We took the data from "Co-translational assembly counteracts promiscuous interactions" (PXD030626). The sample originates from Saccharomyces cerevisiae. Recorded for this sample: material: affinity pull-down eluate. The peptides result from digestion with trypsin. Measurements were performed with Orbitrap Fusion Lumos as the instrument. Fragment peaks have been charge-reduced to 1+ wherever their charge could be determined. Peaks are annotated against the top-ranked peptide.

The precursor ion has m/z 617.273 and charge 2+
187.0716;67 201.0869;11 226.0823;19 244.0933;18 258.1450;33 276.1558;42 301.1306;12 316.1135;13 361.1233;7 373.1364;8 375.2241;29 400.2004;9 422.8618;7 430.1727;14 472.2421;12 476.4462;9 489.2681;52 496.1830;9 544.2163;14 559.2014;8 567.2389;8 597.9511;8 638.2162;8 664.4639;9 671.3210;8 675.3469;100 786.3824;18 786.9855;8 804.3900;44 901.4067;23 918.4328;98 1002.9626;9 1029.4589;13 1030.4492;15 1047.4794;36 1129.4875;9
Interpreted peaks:
187.0716	b2+
201.0869	AE internal
226.0823	EN-H2O internal
244.0933	EN internal
258.1450	y2-H2O+
276.1558	y2+
301.1306	WN internal
316.1135	b3+
373.1364	ENE internal
375.2241	y3+
400.2004	WNV internal
430.1727	NEW internal
472.2421	y4-NH3+
489.2681	y4+
544.2163	NEWN internal
559.2014	b5+
675.3469	y5+
786.3824	y6-H2O+
804.3900	y6+
901.4067	y7-NH3+
918.4328	y7+
1029.4589	y8-H2O+
1030.4492	y8-NH3+
1047.4794	y8+
Interpretation: DAENEWNVEK
P(correct): 99%
PTMs: none
Calculated mass: 1232.5309 Da
Intensity explained: 88%
Bonds covered: 7 of 9
Source protein: DNA-directed RNA polymerases I and III subunit RPAC1 (RPC40, P07703)
Position in protein: 26-35
Measured neutral mass: 1232.531 Da